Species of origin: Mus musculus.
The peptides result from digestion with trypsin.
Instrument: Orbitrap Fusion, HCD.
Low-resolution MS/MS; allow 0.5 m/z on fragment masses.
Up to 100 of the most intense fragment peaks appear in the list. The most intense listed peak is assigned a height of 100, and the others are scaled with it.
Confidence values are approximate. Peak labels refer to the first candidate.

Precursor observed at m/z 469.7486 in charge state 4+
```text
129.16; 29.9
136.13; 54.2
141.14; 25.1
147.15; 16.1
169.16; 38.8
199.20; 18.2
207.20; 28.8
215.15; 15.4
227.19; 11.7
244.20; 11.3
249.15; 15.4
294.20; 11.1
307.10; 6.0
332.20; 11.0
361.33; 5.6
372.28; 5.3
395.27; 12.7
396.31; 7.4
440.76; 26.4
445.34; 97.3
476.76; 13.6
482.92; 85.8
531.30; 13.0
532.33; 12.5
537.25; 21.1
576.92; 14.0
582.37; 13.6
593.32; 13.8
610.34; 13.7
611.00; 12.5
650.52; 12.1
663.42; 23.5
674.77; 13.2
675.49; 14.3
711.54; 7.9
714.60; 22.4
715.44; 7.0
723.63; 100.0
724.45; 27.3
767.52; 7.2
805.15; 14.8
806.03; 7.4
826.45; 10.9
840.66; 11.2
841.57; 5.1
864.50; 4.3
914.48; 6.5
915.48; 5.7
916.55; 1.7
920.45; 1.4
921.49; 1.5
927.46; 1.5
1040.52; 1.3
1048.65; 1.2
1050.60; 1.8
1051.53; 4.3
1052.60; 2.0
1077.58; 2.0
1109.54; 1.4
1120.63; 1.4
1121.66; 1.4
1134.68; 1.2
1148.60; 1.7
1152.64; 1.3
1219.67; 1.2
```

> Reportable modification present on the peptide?
No, nothing to report.

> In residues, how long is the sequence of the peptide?
Residues: 16.

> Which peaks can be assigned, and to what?
y1 at 147.15, y2 at 294.20, y3 at 395.27, y9 at 1120.63, y10 at 1219.67, y10^2 at 610.34, y11^2 at 674.77, y12^2 at 723.63, y12^3 at 482.92, y13^2 at 805.15, y13^3 at 537.25, y14^2 at 840.66, y15^3 at 593.32, y1-H2O at 129.16, y12-H2O^2 at 714.60, a2 at 169.16, imm Y at 136.13

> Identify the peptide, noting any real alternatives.
VPAYPEVFRDGLHTFK (confident)

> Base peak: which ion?
At m/z 723.63: y12^2, corresponding to the last 12 residues (PEVFRDGLHTFK), charge 2+.

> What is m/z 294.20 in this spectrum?
The ion at m/z 294.20 is y2, corresponding to the last 2 residues (FK), charge 1+.